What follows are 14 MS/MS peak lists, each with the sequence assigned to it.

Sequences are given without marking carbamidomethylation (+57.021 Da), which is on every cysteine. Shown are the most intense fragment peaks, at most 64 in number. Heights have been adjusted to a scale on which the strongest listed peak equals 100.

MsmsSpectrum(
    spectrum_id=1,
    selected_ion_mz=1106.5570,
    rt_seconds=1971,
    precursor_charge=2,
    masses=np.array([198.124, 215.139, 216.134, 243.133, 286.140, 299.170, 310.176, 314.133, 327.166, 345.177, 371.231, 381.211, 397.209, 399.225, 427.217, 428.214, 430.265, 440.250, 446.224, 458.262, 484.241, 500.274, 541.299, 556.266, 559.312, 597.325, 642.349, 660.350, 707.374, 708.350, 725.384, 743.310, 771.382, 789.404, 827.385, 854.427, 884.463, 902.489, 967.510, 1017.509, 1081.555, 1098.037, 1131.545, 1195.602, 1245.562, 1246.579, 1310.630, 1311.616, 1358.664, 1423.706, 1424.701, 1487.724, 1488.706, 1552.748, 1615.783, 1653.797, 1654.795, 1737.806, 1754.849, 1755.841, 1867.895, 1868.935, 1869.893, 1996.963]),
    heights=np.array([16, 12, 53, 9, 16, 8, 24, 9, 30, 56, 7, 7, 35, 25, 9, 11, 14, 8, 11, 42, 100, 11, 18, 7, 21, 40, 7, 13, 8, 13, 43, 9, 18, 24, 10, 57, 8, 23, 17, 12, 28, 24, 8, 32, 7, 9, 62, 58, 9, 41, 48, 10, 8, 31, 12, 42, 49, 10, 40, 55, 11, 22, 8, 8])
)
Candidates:
#1 SKELTTEIDNNIEQISSYK 0.99
PTMs: none
Precursor mass error: +4.0 ppm
Intensity explained: 82%
From protein: Keratin, type I cytoskeletal 10 (KRT10, P13645)
Neutral mass: 2211.099 Da
Order not shown by the fragments: S1-K2, Y18-K19
Peaks accounted for:
m/z 198.124: b2-H2O
m/z 215.139: internal-LT
m/z 216.134: b2
m/z 243.133: internal-EL
m/z 310.176: y2
m/z 327.166: b3-H2O
m/z 345.177: b3
m/z 371.231: internal-KEL
m/z 397.209: y3
m/z 430.265: a4
m/z 440.250: b4-H2O
m/z 458.262: b4
m/z 484.241: y4
m/z 541.299: b5-H2O
m/z 559.312: b5
m/z 597.325: y5
m/z 642.349: b6-H2O
m/z 660.350: b6
m/z 707.374: y6-H2O
m/z 708.350: y6-NH3
m/z 725.384: y6
m/z 771.382: b7-H2O
m/z 789.404: b7
m/z 854.427: y7
m/z 902.489: b8
m/z 967.510: y8
m/z 1017.509: b9
m/z 1081.555: y9
m/z 1098.037: parent-NH3^2
m/z 1131.545: b10
m/z 1195.602: y10
m/z 1310.630: y11
m/z 1423.706: y12
m/z 1424.701: y12 13C
m/z 1487.724: b13
m/z 1552.748: y13
m/z 1615.783: b14
m/z 1653.797: y14
m/z 1654.795: y14 13C
m/z 1737.806: y15-NH3
m/z 1754.849: y15
m/z 1755.841: y15 13C
m/z 1996.963: y17

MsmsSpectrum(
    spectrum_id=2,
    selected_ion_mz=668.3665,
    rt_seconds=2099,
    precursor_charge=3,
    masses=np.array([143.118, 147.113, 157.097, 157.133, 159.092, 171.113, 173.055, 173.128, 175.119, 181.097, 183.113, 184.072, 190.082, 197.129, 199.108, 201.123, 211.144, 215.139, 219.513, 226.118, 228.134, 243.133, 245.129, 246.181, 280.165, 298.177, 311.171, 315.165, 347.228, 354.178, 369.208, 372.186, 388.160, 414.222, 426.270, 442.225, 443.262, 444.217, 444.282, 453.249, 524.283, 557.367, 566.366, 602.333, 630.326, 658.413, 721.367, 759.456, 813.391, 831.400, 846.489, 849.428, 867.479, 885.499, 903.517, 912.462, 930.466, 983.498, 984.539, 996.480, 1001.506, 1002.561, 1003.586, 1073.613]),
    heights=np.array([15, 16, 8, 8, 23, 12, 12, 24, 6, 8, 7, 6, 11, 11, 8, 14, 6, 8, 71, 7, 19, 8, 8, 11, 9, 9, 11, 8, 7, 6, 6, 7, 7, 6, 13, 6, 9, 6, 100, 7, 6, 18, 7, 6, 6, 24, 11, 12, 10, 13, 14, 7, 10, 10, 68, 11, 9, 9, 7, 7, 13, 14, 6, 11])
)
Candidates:
#1 AGMSLGLGSGVAVGSTTLPTVK 0.99
PTMs: none
Precursor mass error: +0.4 ppm
Intensity explained: 65%
Neutral mass: 2002.078 Da
Order not shown by the fragments: A1-L7, G8-G10
Peaks accounted for:
m/z 143.118: internal-LG-CO
m/z 147.113: y1
m/z 157.097: internal-GV
m/z 171.113: internal-LG
m/z 173.128: internal-SL-CO
m/z 181.097: internal-PT-H2O
m/z 183.113: internal-SL-H2O
m/z 197.129: internal-TL-H2O
m/z 199.108: internal-PT
m/z 201.123: internal-SL
m/z 211.144: internal-LP
m/z 215.139: internal-TL
m/z 228.134: internal-GLG
m/z 246.181: y2
m/z 280.165: internal-PTV-H2O
m/z 298.177: internal-PTV
m/z 315.165: internal-GLGS
m/z 347.228: y3
m/z 426.270: y4-H2O
m/z 443.262: y9-H2O^2
m/z 444.282: y4
m/z 557.367: y5
m/z 602.333: a7
m/z 630.326: b7
m/z 658.413: y6
m/z 759.456: y7
m/z 813.391: b10-H2O
m/z 831.400: b10
m/z 846.489: y8
m/z 885.499: y9-H2O
m/z 903.517: y9
m/z 912.462: b11-H2O
m/z 930.466: b11
m/z 983.498: b12-H2O
m/z 1001.506: b12
m/z 1073.613: y11

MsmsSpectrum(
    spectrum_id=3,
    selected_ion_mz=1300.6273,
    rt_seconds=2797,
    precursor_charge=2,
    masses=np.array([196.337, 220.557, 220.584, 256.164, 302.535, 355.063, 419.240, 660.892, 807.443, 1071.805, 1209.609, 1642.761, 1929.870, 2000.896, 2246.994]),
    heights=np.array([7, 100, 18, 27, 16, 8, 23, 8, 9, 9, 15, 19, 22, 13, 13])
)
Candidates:
#1 AALVSSAAGTEGNFDSEWGFALPFR 0.90
PTMs: none
Precursor mass error: +2.2 ppm
Intensity explained: 41%
From protein: Rhoptry kinase family protein ROP11 (Incomplete catalytic triad) (BN1205_068600, B9Q8A9)
Neutral mass: 2599.240 Da
Order not shown by the fragments: A1-L3, V4-A7, G9-E11, G12-D15, S16-W18, G19-L22, P23-R25
Peaks accounted for:
m/z 256.164: b3
m/z 419.240: y3
m/z 807.443: y7
m/z 1209.609: y10
m/z 1642.761: y14
m/z 1929.870: y17
m/z 2000.896: y18

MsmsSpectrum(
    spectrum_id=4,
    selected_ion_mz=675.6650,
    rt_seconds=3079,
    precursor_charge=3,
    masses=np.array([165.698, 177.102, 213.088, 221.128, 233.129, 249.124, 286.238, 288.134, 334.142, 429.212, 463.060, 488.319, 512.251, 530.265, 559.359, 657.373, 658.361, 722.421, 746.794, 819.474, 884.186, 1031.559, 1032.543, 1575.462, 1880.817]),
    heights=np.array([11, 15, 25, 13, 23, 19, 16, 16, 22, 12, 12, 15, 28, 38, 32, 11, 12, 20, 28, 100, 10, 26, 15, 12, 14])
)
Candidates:
#1 [-17.0265]-QLGFTFADMPDPYALTVR 0.90
PTMs: cyclisation to pyroglutamate on the N-terminus
Precursor mass error: +0.9 ppm
Intensity explained: 64%
Neutral mass: 2023.973 Da
Order not shown by the fragments: Q1-F4, F6-M9, P10-D11, L15-R18
Peaks accounted for:
m/z 213.088: internal-PD
m/z 221.128: internal-FT-CO
m/z 249.124: internal-FT
m/z 334.142: internal-FAD
m/z 429.212: b4
m/z 488.319: y4
m/z 512.251: b5-H2O
m/z 530.265: b5
m/z 559.359: y5
m/z 722.421: y6
m/z 819.474: y7
m/z 1031.559: y9

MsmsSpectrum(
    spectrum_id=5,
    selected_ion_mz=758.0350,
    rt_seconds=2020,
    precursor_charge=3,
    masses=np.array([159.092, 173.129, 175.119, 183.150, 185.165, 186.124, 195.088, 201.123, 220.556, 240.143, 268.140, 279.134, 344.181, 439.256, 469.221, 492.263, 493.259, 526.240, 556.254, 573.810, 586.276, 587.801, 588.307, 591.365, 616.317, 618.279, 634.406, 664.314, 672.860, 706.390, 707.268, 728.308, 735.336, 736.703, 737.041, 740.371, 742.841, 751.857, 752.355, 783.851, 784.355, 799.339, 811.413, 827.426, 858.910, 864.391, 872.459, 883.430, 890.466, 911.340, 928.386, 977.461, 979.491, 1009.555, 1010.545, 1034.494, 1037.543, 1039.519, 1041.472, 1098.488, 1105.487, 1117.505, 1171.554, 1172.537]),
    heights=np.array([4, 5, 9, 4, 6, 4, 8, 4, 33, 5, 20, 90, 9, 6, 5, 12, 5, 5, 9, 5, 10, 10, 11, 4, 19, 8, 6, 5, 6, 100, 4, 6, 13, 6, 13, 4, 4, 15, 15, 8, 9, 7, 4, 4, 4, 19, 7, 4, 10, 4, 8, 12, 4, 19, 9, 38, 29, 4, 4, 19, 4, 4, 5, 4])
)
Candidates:
#1 [-17.0265]-QRPLLDPSFHGLEAGDSFM[+15.9949]R 0.99
PTMs: cyclisation to pyroglutamate on the N-terminus and oxidation on M19
Precursor mass error: +3.9 ppm
Intensity explained: 63%
Neutral mass: 2271.083 Da
Order not shown by the fragments: Q1-R2, P3-L5, G15-D16, F18-M19
Peaks accounted for:
m/z 175.119: y1
m/z 195.088: internal-HG
m/z 240.143: a2
m/z 268.140: b2
m/z 439.256: internal-PLLD
m/z 469.221: y3
m/z 526.240: internal-PSFHG
m/z 556.254: y4
m/z 586.276: y11-CH4SO^2
m/z 587.801: b10^2
m/z 588.307: b10^2 13C
m/z 591.365: b5
m/z 616.317: b11^2
m/z 618.279: y11^2
m/z 672.860: b12^2
m/z 706.390: b6
m/z 728.308: y6
m/z 735.336: y13^2
m/z 736.703: parent-CH4SO^3
m/z 737.041: parent-CH4SO^3 13C
m/z 751.857: y14-CH4SO^2
m/z 752.355: parent-NH3^3
m/z 783.851: y14^2
m/z 784.355: y14^2 13C
m/z 799.339: y7
m/z 858.910: b16^2
m/z 864.391: y8-CH4SO
m/z 872.459: b8-H2O
m/z 890.466: b8
m/z 911.340: y8-NH3
m/z 928.386: y8
m/z 1034.494: y10-CH4SO
m/z 1037.543: b9
m/z 1041.472: y9
m/z 1098.488: y10
m/z 1171.554: y11-CH4SO

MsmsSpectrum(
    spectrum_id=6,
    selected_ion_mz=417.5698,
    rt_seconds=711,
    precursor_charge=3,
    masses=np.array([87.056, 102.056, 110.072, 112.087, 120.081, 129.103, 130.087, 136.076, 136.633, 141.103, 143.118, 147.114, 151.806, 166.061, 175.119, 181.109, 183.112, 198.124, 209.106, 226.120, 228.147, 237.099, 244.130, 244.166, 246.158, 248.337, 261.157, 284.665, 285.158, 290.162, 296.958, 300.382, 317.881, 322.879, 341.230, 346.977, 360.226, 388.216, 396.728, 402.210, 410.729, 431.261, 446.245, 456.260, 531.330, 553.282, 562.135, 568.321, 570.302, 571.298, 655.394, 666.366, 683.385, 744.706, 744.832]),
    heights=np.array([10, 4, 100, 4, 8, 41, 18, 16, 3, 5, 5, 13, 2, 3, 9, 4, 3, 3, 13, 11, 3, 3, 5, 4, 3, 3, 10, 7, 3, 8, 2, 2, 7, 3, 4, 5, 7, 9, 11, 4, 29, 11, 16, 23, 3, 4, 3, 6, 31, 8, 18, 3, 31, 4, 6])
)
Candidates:
#1 RALDNLHAVNK 0.99
PTMs: none
Precursor mass error: -1.2 ppm
Intensity explained: 72%
Neutral mass: 1249.688 Da
Order not shown by the fragments: R1-A2
Peaks accounted for:
m/z 87.056: immonium N
m/z 110.072: immonium H
m/z 112.087: immonium R-NH3
m/z 129.103: y1-H2O
m/z 130.087: y1-NH3
m/z 147.114: y1
m/z 181.109: internal-HA-CO
m/z 209.106: internal-HA
m/z 228.147: b2
m/z 244.130: y2-NH3
m/z 261.157: y2
m/z 284.665: y5^2
m/z 285.158: internal-AVN
m/z 341.230: b3
m/z 360.226: y3
m/z 402.210: b7-NH3^2
m/z 410.729: b7^2
m/z 431.261: y4
m/z 446.245: b8^2
m/z 456.260: b4
m/z 568.321: y5
m/z 570.302: b5
m/z 655.394: a6
m/z 666.366: b6-NH3
m/z 683.385: b6

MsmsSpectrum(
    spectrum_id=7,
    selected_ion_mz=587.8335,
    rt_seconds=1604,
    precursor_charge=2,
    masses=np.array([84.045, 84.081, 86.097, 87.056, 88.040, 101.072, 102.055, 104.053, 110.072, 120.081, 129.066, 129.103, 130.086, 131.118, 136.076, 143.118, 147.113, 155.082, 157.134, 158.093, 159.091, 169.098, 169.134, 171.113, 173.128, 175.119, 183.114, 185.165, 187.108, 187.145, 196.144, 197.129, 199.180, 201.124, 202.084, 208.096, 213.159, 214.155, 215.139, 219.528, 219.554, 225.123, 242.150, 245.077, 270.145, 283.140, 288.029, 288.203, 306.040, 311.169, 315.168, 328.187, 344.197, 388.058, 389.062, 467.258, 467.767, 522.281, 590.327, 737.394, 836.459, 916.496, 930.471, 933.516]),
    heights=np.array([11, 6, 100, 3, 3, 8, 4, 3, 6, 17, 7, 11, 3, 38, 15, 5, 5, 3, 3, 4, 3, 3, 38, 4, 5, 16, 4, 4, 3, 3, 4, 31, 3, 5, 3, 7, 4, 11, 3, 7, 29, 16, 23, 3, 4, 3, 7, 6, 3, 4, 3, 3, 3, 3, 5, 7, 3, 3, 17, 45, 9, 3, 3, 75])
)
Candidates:
#1 LQPVFGGTSLR 0.99
PTMs: none
Precursor mass error: +1.6 ppm
Intensity explained: 66%
Neutral mass: 1173.652 Da
Order not shown by the fragments: L1-Q2, G6-S9
Peaks accounted for:
m/z 84.045: immonium Q-NH3
m/z 86.097: immonium L/I
m/z 101.072: immonium Q
m/z 120.081: immonium F
m/z 158.093: y1-NH3
m/z 169.134: internal-PV-CO
m/z 173.128: internal-SL-CO
m/z 175.119: y1
m/z 183.114: internal-SL-H2O
m/z 197.129: internal-PV
m/z 201.124: internal-SL
m/z 214.155: a2
m/z 225.123: b2-NH3
m/z 242.150: b2
m/z 288.203: y2
m/z 344.197: internal-PVF
m/z 467.258: y9^2
m/z 522.281: y10-H2O^2
m/z 590.327: y6
m/z 737.394: y7
m/z 836.459: y8
m/z 916.496: y9-NH3
m/z 933.516: y9

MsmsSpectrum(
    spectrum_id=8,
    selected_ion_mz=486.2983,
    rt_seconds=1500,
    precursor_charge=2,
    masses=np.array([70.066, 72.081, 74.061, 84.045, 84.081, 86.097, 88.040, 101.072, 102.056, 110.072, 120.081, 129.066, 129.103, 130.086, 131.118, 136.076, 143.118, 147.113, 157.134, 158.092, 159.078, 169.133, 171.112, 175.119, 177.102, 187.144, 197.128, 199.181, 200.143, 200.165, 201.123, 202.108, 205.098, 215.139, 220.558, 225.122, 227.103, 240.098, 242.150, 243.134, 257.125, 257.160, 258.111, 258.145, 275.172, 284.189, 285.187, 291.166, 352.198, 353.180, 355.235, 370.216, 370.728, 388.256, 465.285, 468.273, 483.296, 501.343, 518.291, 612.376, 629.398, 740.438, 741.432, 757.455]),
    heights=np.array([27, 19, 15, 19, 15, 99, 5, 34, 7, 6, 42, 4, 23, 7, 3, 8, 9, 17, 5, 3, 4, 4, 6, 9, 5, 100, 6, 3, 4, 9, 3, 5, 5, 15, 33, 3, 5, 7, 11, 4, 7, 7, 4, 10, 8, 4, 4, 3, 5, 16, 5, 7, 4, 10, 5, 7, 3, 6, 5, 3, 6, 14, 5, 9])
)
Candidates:
#1 TLQQLLQK 0.99
PTMs: none
Precursor mass error: +0.9 ppm
Intensity explained: 59%
Neutral mass: 970.582 Da
Order not shown by the fragments: T1-L2
Peaks accounted for:
m/z 74.061: a1
m/z 84.045: immonium Q-NH3
m/z 84.081: immonium K-NH3
m/z 86.097: immonium L/I
m/z 101.072: immonium Q
m/z 129.103: y1-H2O
m/z 130.086: y1-NH3
m/z 147.113: y1
m/z 187.144: a2
m/z 197.128: b2-H2O
m/z 215.139: b2
m/z 242.150: internal-LQ
m/z 257.125: internal-QQ
m/z 257.160: y2-H2O
m/z 258.145: y2-NH3
m/z 275.172: y2
m/z 355.235: internal-QLL
m/z 388.256: y3
m/z 483.296: internal-LQQL
m/z 501.343: y4
m/z 612.376: y5-NH3
m/z 629.398: y5
m/z 740.438: y6-NH3
m/z 757.455: y6

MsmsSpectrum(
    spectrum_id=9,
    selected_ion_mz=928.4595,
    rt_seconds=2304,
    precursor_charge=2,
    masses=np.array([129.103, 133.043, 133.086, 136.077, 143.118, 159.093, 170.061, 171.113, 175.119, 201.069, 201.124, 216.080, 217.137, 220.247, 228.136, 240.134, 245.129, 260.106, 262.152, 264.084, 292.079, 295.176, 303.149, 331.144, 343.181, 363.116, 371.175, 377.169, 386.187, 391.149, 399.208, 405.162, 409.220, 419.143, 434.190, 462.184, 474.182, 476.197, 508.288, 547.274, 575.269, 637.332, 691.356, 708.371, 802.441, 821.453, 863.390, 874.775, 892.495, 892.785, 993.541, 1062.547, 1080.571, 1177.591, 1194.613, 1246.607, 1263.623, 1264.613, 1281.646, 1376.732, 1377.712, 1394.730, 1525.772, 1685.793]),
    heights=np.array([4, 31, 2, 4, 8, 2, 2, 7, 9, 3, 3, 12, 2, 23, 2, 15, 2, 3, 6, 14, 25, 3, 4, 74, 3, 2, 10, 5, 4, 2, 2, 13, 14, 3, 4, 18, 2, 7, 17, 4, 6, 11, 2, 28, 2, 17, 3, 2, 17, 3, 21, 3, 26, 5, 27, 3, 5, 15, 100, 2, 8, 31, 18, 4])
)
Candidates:
#1 AVCMISNSTAIAEVFSR 0.99
PTMs: only the fixed ones
Precursor mass error: +4.1 ppm
Intensity explained: 81%
From protein: Tubulin alpha chain (P10873)
Neutral mass: 1854.904 Da
Order not shown by the fragments: A1-V2
Peaks accounted for:
m/z 133.043: immonium C(cam)
m/z 143.118: a2
m/z 171.113: b2
m/z 175.119: y1
m/z 201.124: internal-IS
m/z 260.106: internal-VC
m/z 262.152: y2
m/z 264.084: internal-CM-CO
m/z 292.079: internal-CM
m/z 303.149: a3
m/z 331.144: b3
m/z 391.149: internal-VCM
m/z 405.162: internal-CMI
m/z 409.220: y3
m/z 434.190: a4
m/z 462.184: b4
m/z 508.288: y4
m/z 547.274: a5
m/z 575.269: b5
m/z 637.332: y5
m/z 708.371: y6
m/z 821.453: y7
m/z 892.495: y8
m/z 993.541: y9
m/z 1080.571: y10
m/z 1177.591: y11-NH3
m/z 1194.613: y11
m/z 1264.613: y12-NH3
m/z 1281.646: y12
m/z 1377.712: y13-NH3
m/z 1394.730: y13
m/z 1525.772: y14
m/z 1685.793: y15

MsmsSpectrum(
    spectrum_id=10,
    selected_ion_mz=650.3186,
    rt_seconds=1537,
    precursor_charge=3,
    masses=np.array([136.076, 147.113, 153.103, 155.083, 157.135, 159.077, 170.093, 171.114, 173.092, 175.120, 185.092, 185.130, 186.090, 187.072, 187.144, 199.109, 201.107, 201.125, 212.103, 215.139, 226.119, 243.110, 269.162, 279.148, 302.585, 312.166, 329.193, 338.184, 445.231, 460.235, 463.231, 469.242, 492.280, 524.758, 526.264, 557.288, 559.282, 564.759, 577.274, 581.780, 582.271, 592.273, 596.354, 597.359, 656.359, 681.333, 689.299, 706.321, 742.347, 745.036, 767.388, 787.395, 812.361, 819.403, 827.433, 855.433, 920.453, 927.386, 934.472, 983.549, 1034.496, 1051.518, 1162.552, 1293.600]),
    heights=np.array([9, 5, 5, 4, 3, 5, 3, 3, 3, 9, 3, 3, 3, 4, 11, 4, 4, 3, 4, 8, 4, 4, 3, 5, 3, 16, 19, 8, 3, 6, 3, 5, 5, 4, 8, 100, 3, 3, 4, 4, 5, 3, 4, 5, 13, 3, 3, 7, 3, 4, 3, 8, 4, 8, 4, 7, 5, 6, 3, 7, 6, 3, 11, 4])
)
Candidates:
#1 NPEVHELTGGQMVPMPGR 0.99
PTMs: none
Precursor mass error: +2.3 ppm
Intensity explained: 63%
From protein: Heat shock protein 28 (BN1205_033900, B9PSE4)
Neutral mass: 1947.934 Da
Order not shown by the fragments: N1-P2, E3-H5, P16-G17
Peaks accounted for:
m/z 155.083: internal-PG
m/z 159.077: internal-TG
m/z 175.120: y1
m/z 186.090: internal-GQ
m/z 187.144: internal-LT-CO
m/z 212.103: b2
m/z 215.139: internal-LT
m/z 243.110: internal-GGQ
m/z 279.148: y5^2
m/z 312.166: y3-NH3
m/z 329.193: y3
m/z 460.235: y4
m/z 463.231: internal-PEVH
m/z 557.288: y5
m/z 577.274: b5
m/z 581.780: b11^2
m/z 592.273: internal-PEVHE
m/z 656.359: y6
m/z 689.299: b6-NH3
m/z 706.321: b6
m/z 787.395: y7
m/z 819.403: b7
m/z 920.453: b8
m/z 1034.496: b10
m/z 1162.552: b11
m/z 1293.600: b12

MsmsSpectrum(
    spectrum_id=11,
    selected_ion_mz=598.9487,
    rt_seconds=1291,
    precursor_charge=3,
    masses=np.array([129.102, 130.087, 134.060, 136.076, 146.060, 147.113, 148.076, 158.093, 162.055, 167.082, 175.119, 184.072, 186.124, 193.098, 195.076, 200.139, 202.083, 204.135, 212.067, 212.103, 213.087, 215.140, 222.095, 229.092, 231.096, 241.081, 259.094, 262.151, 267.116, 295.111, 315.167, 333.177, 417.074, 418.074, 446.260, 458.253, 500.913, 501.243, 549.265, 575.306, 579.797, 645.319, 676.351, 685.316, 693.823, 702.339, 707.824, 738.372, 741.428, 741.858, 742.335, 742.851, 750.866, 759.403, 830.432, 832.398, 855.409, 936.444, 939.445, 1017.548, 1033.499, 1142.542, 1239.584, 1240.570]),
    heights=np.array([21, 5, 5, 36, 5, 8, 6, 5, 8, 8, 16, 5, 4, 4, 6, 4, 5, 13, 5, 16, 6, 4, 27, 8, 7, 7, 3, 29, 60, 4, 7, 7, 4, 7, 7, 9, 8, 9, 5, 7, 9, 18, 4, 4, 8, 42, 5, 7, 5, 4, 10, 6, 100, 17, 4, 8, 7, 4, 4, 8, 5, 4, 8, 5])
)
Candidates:
#1 MYPNMNERPLSAESR 0.99
PTMs: none
Precursor mass error: +3.0 ppm
Intensity explained: 58%
Neutral mass: 1793.824 Da
Order not shown by the fragments: N6-E7, P9-L10, S11-E13
Peaks accounted for:
m/z 136.076: immonium Y
m/z 158.093: y1-NH3
m/z 175.119: y1
m/z 212.103: internal-PN
m/z 262.151: y2
m/z 267.116: a2
m/z 295.111: b2
m/z 458.253: y8^2
m/z 500.913: y13^3
m/z 501.243: y13^3 13C
m/z 549.265: y5
m/z 579.797: y10^2
m/z 645.319: y11^2
m/z 693.823: b12-H2O^2
m/z 702.339: y12^2
m/z 741.858: y13-H2O^2
m/z 742.335: internal-PNMNER
m/z 750.866: y13^2
m/z 759.403: y7
m/z 832.398: y14^2

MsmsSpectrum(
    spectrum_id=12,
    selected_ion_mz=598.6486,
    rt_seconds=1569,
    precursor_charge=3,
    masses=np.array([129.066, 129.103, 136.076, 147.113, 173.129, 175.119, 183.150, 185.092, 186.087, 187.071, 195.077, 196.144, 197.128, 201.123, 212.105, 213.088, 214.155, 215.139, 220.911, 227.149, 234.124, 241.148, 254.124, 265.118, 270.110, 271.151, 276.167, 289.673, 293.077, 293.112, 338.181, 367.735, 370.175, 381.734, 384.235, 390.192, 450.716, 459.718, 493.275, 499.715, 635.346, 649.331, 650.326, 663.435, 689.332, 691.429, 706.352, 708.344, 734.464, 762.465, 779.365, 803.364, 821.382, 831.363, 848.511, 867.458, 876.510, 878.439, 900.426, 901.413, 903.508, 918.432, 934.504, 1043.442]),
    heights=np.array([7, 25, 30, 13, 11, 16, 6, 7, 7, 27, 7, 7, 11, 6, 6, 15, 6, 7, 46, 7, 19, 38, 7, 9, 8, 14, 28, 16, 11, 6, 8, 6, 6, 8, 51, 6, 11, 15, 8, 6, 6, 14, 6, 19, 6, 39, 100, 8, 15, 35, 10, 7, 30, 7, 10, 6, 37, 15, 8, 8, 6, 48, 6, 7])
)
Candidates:
#1 NRLPPLANPDGPFETR 0.99
PTMs: none
Precursor mass error: +1.1 ppm
Intensity explained: 63%
From protein: Uncharacterized protein (BN1205_033810, A0A125YIU6)
Neutral mass: 1792.924 Da
Order not shown by the fragments: N1-R2, P12-E14
Peaks accounted for:
m/z 175.119: y1
m/z 185.092: internal-PD-CO
m/z 186.087: internal-AN
m/z 212.105: internal-NP
m/z 213.088: internal-PD
m/z 241.148: b4^2
m/z 254.124: b2-NH3
m/z 270.110: internal-PDG
m/z 271.151: b2
m/z 276.167: y2
m/z 289.673: b5^2
m/z 381.734: b7^2
m/z 384.235: b3
m/z 450.716: y8-H2O^2
m/z 459.718: y8^2
m/z 493.275: internal-PPLAN
m/z 649.331: y5
m/z 663.435: a6
m/z 689.332: y6-NH3
m/z 691.429: b6
m/z 706.352: y6
m/z 734.464: a7
m/z 762.465: b7
m/z 803.364: y7-H2O
m/z 821.382: y7
m/z 848.511: a8
m/z 876.510: b8
m/z 900.426: y8-H2O
m/z 901.413: y8-NH3
m/z 918.432: y8

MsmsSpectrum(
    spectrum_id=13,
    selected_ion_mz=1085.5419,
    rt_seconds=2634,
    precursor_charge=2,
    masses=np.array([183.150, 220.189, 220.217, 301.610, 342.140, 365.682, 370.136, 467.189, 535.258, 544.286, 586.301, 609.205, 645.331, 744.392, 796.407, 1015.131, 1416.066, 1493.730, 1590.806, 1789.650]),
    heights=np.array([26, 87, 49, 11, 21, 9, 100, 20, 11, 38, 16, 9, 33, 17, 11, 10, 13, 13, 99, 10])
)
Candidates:
#1 [-17.0265]-QSGNPLPGGFNLNFVTPSGQR 0.90
PTMs: cyclisation to pyroglutamate on the N-terminus
Precursor mass error: +4.1 ppm
Intensity explained: 57%
From protein: Apical membrane antigen 1 (AMA1, B6KAM0)
Neutral mass: 2169.069 Da
Order not shown by the fragments: Q1-N4, P7-F14, P17-R21
Peaks accounted for:
m/z 342.140: a4
m/z 370.136: b4
m/z 467.189: b5
m/z 544.286: y5
m/z 586.301: internal-PGGFNL
m/z 645.331: y6
m/z 744.392: y7
m/z 1590.806: y15

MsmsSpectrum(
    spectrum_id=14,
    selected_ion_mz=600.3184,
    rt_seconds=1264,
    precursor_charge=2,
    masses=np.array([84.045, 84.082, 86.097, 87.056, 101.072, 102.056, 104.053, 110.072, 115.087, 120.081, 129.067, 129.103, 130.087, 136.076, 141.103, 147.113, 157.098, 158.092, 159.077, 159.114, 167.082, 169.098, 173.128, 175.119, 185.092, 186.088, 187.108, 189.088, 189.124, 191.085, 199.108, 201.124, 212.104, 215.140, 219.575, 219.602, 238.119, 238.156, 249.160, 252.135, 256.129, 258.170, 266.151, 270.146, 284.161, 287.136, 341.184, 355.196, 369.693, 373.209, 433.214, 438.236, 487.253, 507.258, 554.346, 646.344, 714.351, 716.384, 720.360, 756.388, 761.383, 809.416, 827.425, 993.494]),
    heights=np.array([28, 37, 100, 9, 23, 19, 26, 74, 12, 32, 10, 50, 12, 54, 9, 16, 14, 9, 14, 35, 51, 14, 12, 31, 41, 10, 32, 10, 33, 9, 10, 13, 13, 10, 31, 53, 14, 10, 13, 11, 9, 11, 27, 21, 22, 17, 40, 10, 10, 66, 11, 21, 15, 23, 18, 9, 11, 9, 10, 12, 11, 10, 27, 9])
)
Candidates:
#1 LSTGQPTAAPSVA 0.90
PTMs: none
Precursor mass error: +2.4 ppm
Intensity explained: 36%
Neutral mass: 1198.622 Da
Order not shown by the fragments: L1-S2, T3-Q5, P6-A8, P10-S11, V12-A13
Peaks accounted for:
m/z 84.045: immonium Q-NH3
m/z 86.097: immonium L/I
m/z 101.072: immonium Q
m/z 173.128: a2
m/z 189.124: y2
m/z 201.124: b2
m/z 238.119: internal-APS-H2O
m/z 252.135: internal-PTA-H2O
m/z 256.129: internal-APS
m/z 270.146: internal-PTA
m/z 284.161: b3-H2O
m/z 287.136: internal-TGQ
m/z 341.184: b4-H2O
m/z 355.196: y4-H2O
m/z 373.209: y4
m/z 438.236: internal-PTAAP
m/z 487.253: b5
m/z 756.388: b8
m/z 809.416: b9-H2O
m/z 827.425: b9
m/z 993.494: b11-H2O

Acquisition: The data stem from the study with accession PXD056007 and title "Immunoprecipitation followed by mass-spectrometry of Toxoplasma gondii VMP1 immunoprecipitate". Sample species: Toxoplasma gondii RH. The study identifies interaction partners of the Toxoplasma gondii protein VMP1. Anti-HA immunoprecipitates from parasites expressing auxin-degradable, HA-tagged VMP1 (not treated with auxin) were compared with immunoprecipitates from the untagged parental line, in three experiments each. Digest: trypsin. The fragmentation method was HCD, and the measurements were made on Q Exactive HF.